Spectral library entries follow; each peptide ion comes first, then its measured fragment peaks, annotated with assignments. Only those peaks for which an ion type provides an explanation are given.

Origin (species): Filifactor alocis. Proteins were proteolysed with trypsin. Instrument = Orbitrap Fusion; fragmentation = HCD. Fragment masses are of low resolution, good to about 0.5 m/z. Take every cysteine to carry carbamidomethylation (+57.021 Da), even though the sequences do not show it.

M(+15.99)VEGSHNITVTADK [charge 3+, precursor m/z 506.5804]
634.2,100 [y6]
219.0,74 [a2]
147.0,60 [y1]
636.4,51 [y12^2+]
434.2,45 [y4]
747.3,44 [y7]
262.1,33 [y2]
861.4,31 [y8]
533.3,26 [y5]
443.1,23 [b8^2+]
572.0,23 [y11^2+]
520.0,22 [b5]
635.3,21 [y6 M+1]
686.0,19 [y13^2+]
386.2,19 [b7^2+]
499.6,19 [y9^2+]
862.4,17 [y8 M+1]
247.1,17 [b2]
Match probability: 99%

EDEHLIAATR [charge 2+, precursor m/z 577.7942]
568.8,100 [p-H2O^2+]
531.3,88 [y5]
644.3,77 [y6]
391.3,61 [y7^2+]
532.1,33 [y5 M+1]
781.3,32 [y7]
645.3,30 [y6 M+1]
455.8,29 [y8^2+]
624.2,28 [b5]
418.2,28 [y4]
347.1,27 [y3]
175.1,16 [y1]
513.2,12 [y9^2+ or y5-H2O]
245.2,9 [b2]
719.3,7 [b6-H2O]
Match probability: 99%

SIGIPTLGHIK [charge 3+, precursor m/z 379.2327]
173.0,100 [a2]
383.3,32 [y7^2+]
668.3,23 [y6]
765.4,19 [y7]
567.3,17 [y5]
454.2,16 [y4]
201.1,12 [b2]
199.1,10 [y3^2+]
669.3,8 [y6 M+1]
766.3,8 [y7 M+1]
568.3,7 [y5 M+1]
147.1,7 [y1]
258.1,6 [b3]
260.2,5 [y2]
397.2,5 [y3]
747.4,4 [y7-H2O]
455.1,2 [y4 M+1]
Match probability: 99%

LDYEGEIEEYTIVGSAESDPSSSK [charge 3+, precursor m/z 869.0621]
1051.4,100 [y11]
505.2,75 [y5]
1052.4,70 [y11 M+1]
836.3,68 [y8]
1150.3,45 [y12]
707.2,43 [y7 or b6]
1078.2,40 [b9]
949.3,38 [b8]
907.4,36 [y9]
1079.2,31 [b9 M+1]
506.2,31 [y5 M+1]
994.4,30 [y10]
1151.4,25 [y12 M+1]
837.4,21 [y8 M+1]
820.2,20 [b7]
1133.4,17 [y12-NH3]
147.1,16 [y1]
364.1,16 [a3]
Match probability: 99%

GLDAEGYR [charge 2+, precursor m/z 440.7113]
143.1,100 [a2]
710.3,89 [y6]
595.2,46 [y5]
711.2,33 [y6 M+1]
524.2,29 [y4]
171.1,26 [b2]
395.1,26 [y3]
286.1,19 [b3]
175.1,17 [y1]
596.3,11 [y5 M+1]
158.0,8 [y1-NH3]
396.2,8 [y3 M+1]
692.2,6 [y6-H2O]
507.2,3 [y4-NH3]
Match probability: 99%